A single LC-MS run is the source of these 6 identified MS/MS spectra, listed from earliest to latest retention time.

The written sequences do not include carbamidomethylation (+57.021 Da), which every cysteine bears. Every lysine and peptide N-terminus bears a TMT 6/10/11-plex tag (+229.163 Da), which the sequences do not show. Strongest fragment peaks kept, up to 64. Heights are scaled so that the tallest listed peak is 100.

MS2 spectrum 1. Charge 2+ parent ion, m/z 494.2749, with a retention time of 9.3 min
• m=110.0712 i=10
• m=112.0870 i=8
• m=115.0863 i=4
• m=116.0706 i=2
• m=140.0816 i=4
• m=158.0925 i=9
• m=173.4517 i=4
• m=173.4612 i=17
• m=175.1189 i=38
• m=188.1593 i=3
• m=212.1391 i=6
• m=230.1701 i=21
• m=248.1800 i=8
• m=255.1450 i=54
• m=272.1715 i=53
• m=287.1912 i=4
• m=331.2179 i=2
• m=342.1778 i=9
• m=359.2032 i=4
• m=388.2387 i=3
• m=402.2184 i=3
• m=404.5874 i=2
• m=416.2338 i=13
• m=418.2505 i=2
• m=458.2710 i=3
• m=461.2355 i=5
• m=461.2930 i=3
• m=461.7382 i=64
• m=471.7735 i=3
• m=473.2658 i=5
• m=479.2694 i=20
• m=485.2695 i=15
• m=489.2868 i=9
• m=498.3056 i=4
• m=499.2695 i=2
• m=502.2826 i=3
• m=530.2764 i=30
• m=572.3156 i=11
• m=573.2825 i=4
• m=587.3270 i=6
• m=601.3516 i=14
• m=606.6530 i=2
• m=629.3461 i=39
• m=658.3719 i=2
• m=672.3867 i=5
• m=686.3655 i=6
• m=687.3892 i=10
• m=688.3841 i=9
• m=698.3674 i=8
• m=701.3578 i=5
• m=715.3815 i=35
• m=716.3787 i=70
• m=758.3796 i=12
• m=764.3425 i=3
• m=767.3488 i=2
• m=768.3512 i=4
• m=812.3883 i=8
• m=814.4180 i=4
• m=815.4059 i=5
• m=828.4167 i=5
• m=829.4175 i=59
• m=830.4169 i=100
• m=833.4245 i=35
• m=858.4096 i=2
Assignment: GENVSPR (prob. 99%)
Precursor mass error: +0.5 ppm
Matched intensity: 46%
Bonds covered: 6 of 6
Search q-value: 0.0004
Taxon: Homo sapiens
Residues the ladder does not order: none
Peak annotations:
175.1189  y1 +R
272.1715  y2 +P
359.2032  y3 +S
458.2710  y4 +V
572.3156  y5 +N
701.3578  y6 +E
287.1912  b1 +G
416.2338  b2 +E
530.2764  b3 +N
629.3461  b4 +V
716.3787  b5 +S
158.0925  y1-17
255.1450  y2-17
342.1778  y3-17
698.3674  b5-18
388.2387  a2
502.2826  a3
601.3516  a4
688.3841  a5
485.2695  precursor-18^2+
112.0870  imm R-17
230.1701  whole tag

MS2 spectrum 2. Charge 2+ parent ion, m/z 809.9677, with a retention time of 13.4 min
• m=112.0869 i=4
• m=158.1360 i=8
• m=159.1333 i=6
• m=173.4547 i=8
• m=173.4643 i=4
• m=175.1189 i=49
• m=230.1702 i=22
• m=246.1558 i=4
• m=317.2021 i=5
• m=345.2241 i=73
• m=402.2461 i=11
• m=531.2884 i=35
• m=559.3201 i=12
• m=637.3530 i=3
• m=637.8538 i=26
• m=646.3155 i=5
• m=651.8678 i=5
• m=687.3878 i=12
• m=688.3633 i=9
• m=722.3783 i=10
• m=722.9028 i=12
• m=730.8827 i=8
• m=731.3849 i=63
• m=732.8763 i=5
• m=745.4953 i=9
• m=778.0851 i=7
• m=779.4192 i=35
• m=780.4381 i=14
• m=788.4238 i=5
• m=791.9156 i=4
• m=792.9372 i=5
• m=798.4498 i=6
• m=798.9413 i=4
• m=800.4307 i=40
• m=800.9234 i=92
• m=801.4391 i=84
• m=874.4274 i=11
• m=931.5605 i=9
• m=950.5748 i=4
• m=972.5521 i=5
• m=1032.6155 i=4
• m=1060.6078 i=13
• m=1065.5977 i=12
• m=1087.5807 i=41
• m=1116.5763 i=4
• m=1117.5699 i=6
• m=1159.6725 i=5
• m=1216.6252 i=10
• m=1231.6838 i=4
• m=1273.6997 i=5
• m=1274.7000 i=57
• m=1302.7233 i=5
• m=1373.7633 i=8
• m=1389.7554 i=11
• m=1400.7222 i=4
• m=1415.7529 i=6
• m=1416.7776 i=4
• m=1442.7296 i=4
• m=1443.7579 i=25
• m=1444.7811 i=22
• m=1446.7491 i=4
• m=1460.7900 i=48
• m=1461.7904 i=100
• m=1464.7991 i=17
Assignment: SAKGEEVDVAR (prob. 90%)
Precursor mass error: +7.2 ppm
Matched intensity: 31%
Bonds covered: 9 of 10
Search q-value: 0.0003
Taxon: Homo sapiens
Residues the ladder does not order: G4-E5
Peak annotations:
175.1189  y1 +R
246.1558  y2 +A
345.2241  y3 +V
559.3201  y5 +VD
688.3633  y6 +E
874.4274  y8 +GE
1231.6838  y9 +K
1302.7233  y10 +A
651.8678  y10^2+
317.2021  b1 +S
745.4953  b3 +AK
931.5605  b5 +GE
1060.6078  b6 +E
1159.6725  b7 +V
1274.7000  b8 +D
637.8538  b8^2+
1373.7633  b9 +V
687.3878  b9^2+
722.9028  b10^2+ +A
1032.6155  a6
112.0869  imm R-17
230.1702  whole tag

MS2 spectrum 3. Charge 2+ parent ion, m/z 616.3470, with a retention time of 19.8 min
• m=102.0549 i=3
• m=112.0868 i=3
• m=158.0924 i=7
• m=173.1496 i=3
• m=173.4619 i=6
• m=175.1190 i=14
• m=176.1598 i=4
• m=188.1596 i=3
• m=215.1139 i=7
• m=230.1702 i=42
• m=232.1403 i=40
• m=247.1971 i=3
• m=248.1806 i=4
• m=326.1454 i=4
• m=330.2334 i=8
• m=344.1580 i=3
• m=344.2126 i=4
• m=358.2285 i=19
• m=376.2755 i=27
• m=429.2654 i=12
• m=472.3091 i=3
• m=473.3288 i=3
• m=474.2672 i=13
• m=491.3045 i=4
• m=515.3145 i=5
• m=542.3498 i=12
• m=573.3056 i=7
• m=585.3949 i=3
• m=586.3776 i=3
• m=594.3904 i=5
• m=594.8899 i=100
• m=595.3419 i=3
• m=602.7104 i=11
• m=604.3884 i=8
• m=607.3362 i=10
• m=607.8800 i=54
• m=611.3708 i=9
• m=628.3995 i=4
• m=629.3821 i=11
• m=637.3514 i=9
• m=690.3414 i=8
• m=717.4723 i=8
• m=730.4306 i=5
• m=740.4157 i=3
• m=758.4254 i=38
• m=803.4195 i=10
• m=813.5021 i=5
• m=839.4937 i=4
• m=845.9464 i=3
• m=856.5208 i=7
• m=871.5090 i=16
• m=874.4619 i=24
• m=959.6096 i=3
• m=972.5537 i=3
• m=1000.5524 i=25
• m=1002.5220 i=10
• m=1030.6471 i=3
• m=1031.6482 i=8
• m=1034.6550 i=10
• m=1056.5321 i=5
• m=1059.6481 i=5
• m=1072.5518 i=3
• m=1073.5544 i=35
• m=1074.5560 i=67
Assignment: QALSEIEGR (prob. 99%)
Precursor mass error: +1.9 ppm
Matched intensity: 43%
Bonds covered: 8 of 8
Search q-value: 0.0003
Taxon: Homo sapiens
Residues the ladder does not order: none
Peak annotations:
175.1190  y1 +R
232.1403  y2 +G
474.2672  y4 +IE
690.3414  y6 +SE
803.4195  y7 +L
874.4619  y8 +A
358.2285  b1 +Q
429.2654  b2 +A
542.3498  b3 +L
629.3821  b4 +S
758.4254  b5 +E
871.5090  b6 +I
1000.5524  b7 +E
158.0924  y1-17
215.1139  y2-17
344.1580  y3-17
611.3708  b4-18
740.4157  b5-18
330.2334  a1
730.4306  a5
972.5537  a7
607.3362  precursor-18^2+
102.0549  imm E
112.0868  imm R-17
230.1702  whole tag

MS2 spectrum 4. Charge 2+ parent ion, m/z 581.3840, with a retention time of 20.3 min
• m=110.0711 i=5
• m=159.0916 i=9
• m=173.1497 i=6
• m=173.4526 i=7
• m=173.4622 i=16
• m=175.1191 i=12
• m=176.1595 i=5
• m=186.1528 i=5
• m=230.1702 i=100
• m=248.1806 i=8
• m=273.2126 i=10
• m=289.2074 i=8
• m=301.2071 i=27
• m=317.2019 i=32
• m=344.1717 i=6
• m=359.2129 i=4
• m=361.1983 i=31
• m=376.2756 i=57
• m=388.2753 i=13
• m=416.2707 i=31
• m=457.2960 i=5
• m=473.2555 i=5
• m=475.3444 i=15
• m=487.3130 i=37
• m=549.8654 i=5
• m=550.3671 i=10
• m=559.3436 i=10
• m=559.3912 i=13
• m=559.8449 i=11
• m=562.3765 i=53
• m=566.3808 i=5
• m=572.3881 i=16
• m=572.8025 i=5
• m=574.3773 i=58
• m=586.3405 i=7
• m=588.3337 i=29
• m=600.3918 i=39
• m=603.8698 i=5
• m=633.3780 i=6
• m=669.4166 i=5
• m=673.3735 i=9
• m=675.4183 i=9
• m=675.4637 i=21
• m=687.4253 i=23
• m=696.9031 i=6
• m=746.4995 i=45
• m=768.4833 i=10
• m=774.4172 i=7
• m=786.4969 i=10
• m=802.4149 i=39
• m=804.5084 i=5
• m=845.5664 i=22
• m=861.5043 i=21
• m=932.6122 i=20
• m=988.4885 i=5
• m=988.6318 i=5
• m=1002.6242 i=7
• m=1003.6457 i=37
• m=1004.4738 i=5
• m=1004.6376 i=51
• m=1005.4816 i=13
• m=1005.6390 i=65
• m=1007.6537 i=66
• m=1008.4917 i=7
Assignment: SVAISVK (prob. 99%)
Precursor mass error: -0.0 ppm
Matched intensity: 42%
Bonds covered: 6 of 6
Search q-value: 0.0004
Taxon: Homo sapiens
Residues the ladder does not order: none
Peak annotations:
376.2756  y1 +K
475.3444  y2 +V
562.3765  y3 +S
675.4637  y4 +I
746.4995  y5 +A
845.5664  y6 +V
317.2019  b1 +S
416.2707  b2 +V
487.3130  b3 +A
600.3918  b4 +I
687.4253  b5 +S
786.4969  b6 +V
669.4166  b5-18
768.4833  b6-18
289.2074  a1
388.2753  a2
230.1702  whole tag
Probably co-isolated: ENISEWR/2 at m/z 581.81, with y1 175.1191, y2 361.1983, b2 473.2555, b3 586.3405, b4 673.3735, b5 802.4149, b6 988.4885

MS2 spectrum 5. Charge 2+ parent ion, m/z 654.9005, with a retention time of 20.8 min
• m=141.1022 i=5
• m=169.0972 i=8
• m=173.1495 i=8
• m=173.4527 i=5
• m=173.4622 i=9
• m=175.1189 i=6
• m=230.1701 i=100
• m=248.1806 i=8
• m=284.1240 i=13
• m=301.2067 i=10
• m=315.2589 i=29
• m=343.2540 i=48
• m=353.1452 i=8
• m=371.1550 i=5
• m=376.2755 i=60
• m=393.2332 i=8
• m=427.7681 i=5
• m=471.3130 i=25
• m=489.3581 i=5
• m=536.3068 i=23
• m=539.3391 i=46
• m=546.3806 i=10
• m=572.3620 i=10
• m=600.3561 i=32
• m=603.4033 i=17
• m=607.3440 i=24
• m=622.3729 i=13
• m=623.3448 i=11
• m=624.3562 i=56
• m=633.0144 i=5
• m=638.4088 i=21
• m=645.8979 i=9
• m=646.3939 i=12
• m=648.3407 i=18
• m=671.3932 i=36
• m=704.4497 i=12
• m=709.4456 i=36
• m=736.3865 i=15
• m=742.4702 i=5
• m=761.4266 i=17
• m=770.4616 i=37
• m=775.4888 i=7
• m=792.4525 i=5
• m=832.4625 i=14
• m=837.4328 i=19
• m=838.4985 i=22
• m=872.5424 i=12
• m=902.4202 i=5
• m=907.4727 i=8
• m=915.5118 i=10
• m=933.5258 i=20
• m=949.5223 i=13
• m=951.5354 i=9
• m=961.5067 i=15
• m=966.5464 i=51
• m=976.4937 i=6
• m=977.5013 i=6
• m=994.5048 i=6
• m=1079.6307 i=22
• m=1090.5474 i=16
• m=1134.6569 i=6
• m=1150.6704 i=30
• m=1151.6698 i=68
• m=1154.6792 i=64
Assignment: IQEAVYK (prob. 99%)
Precursor mass error: +0.7 ppm
Matched intensity: 47%
Bonds covered: 6 of 6
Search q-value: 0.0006
Taxon: Homo sapiens
Residues the ladder does not order: none
Peak annotations:
376.2755  y1 +K
539.3391  y2 +Y
638.4088  y3 +V
709.4456  y4 +A
966.5464  y6 +QE
343.2540  b1 +I
471.3130  b2 +Q
600.3561  b3 +E
671.3932  b4 +A
770.4616  b5 +V
933.5258  b6 +Y
949.5223  y6-17
915.5118  b6-18
315.2589  a1
572.3620  a3
742.4702  a5
645.8979  precursor-18^2+
646.3939  precursor-17^2+
230.1701  whole tag
Probably co-isolated: TSTELAEEPATGGIK/3 at m/z 654.70, with y2 489.3581, y3 546.3806, y4 603.4033, b4 648.3407, y5 704.4497, b5 761.4266, y6 775.4888, b6 832.4625, y7 872.5424, b7 961.5067, b8 1090.5474

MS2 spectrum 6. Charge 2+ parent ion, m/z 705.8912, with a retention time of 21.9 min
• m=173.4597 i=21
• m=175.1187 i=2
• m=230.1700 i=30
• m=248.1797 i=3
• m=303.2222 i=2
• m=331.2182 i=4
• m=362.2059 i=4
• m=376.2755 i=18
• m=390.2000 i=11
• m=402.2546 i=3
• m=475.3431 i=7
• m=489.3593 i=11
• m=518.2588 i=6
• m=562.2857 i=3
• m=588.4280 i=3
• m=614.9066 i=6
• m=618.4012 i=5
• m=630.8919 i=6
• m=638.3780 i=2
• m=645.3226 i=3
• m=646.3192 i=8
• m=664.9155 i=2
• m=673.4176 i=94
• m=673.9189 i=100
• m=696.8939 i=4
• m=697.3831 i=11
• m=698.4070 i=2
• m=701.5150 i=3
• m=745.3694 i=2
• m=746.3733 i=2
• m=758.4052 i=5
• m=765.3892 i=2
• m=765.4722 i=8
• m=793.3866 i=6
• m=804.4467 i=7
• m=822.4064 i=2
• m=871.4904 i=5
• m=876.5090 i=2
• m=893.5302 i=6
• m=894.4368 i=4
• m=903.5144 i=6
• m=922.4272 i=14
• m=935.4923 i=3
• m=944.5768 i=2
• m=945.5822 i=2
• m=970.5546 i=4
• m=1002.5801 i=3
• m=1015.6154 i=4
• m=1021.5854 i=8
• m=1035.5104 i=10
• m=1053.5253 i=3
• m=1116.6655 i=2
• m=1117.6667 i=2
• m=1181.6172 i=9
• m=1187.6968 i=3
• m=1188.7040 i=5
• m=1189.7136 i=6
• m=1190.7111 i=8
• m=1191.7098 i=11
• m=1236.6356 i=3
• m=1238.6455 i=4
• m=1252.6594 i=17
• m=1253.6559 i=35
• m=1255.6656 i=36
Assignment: CQQFELK (prob. 90%)
Precursor mass error: -4.5 ppm
Matched intensity: 27%
Bonds covered: 6 of 6
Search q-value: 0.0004
Taxon: Homo sapiens
Residues the ladder does not order: none
Peak annotations:
376.2755  y1 +K
489.3593  y2 +L
618.4012  y3 +E
765.4722  y4 +F
893.5302  y5 +Q
1021.5854  y6 +Q
390.2000  b1 +C
518.2588  b2 +Q
646.3192  b3 +Q
793.3866  b4 +F
922.4272  b5 +E
1035.5104  b6 +L
876.5090  y5-17
362.2059  a1
765.3892  a4
894.4368  a5
696.8939  precursor-18^2+
697.3831  precursor-17^2+
230.1700  whole tag
Probably co-isolated: TACM[Oxidation]LIVK/2 at m/z 705.42, with b2 402.2546, y2 475.3431, b3 562.2857, y3 588.4280, y4 701.5150, b5 822.4064, b6 935.4923

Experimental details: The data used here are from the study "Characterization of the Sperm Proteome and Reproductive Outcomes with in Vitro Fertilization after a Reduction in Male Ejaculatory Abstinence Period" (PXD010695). The sample was prepared from Homo sapiens. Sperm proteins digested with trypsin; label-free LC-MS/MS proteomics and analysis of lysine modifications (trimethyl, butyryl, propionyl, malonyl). Recorded for this sample: material: sperm from semen; clinical group: normal. Proteolysis was carried out with trypsin. Spectra were acquired by HCD fragmentation; the instrument was Orbitrap Fusion.